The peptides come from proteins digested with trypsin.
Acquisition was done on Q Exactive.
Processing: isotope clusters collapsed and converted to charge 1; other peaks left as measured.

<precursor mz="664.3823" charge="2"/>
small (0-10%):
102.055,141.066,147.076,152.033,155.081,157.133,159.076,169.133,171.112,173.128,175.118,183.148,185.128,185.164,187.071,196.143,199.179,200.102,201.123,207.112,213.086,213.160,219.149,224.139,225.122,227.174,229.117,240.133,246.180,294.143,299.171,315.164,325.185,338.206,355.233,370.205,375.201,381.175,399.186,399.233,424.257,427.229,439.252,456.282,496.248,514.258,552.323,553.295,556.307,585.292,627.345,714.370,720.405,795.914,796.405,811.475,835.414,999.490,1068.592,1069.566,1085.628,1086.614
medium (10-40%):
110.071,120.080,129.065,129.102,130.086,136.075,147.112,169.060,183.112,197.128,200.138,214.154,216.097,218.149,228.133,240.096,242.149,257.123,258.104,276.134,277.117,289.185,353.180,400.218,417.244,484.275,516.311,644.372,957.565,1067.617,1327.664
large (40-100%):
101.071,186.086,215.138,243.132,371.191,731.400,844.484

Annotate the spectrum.
- y1 +K, 147.112
- y2 +A, 218.149
- y3 +A, 289.185
- y4 +Q, 417.244
- y5 +V, 516.311
- y6 +Q, 644.372
- y7 +S, 731.400
- y8 +L, 844.484
- y9 +L, 957.565
- y10 +Q, 1085.628
- b2 +LE, 243.132
- b3 +Q, 371.191
- b4 +L, 484.275
- y1-H2O, 129.102
- y1-NH3, 130.086
- y2-H2O, 200.138
- y2-NH3, 201.123
- y4-H2O, 399.233
- y4-NH3, 400.218
- y6-NH3, 627.345
- y7-NH3, 714.370
- y10-H2O, 1067.617
- y10-NH3, 1068.592
- b2-H2O, 225.122
- b3-H2O, 353.180
- a2, 215.138
- a4, 456.282
- internal LL-CO, 199.179
- internal QA, 200.102
- internal QL-CO, 214.154
- internal SQ, 216.097
- internal LL, 227.174
- internal QV, 228.133
- internal QL, 242.149
- internal VQA, 299.171
- internal SQV, 315.164
- internal QLL, 355.233
- internal VQAA, 370.205
- internal QVQA, 427.229
- imm. Q, 101.071
- imm. E, 102.055

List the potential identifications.
LEQLLSQVQAAK
Conf.: high, 99%
Next best: none found

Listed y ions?
y1, y2, y3, y4, y5, y6, y7, y8, y9 and y10.